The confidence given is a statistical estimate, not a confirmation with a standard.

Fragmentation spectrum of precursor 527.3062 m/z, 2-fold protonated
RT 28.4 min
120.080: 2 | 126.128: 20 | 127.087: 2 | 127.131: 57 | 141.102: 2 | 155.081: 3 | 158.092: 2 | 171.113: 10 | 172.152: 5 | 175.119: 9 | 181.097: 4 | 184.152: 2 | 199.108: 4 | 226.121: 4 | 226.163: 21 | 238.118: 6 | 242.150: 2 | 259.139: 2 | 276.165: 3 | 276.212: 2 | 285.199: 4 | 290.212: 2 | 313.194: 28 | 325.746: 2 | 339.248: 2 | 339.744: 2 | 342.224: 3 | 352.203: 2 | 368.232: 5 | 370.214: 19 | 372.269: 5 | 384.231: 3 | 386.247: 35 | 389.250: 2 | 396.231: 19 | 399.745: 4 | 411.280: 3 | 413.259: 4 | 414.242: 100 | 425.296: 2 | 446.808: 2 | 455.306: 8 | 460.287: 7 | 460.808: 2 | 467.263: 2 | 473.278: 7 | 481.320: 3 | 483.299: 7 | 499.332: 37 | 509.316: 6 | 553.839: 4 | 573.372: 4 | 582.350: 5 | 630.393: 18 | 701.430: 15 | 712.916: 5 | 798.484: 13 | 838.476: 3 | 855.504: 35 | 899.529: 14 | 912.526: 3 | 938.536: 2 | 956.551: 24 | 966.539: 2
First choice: PTGPAGLALTR
Reliability: 99%
Mods: none
Formula: C46H80N14O14
Monoisotopic mass: 1052.5978 Da
Precursor mass error: +0.0 ppm
Precursor neutral mass: 1052.598 Da
Residues whose order the peaks leave open: none
Annotation: 158.092 = y1-NH3, 171.113 = a2, 175.119 = y1, 181.097 = b2-H2O, 199.108 = b2, 238.118 = b3-H2O, 242.150 = internal-AGL, 259.139 = y2-NH3, 276.165 = y2, 389.250 = y3, 399.745 = y8(2+), 460.287 = y4, 573.372 = y5, 630.393 = y6, 701.430 = y7, 798.484 = y8, 838.476 = y9-NH3, 855.504 = y9, 938.536 = y10-H2O, 956.551 = y10

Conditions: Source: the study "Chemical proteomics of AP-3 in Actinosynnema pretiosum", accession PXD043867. Organism(s): Actinosynnema pretiosum. The sample: strain: ATCC 31280; material: mycelium cell lysate; genotype: wild type; extract: photoaffinity probe pull-down, streptavidin enrichment; tmt mix: dead-YNE control probe (126) and QG-YNE AP-3 probe (127). Digest: trypsin. Fragmentation by HCD; spectra measured on Orbitrap Fusion Lumos.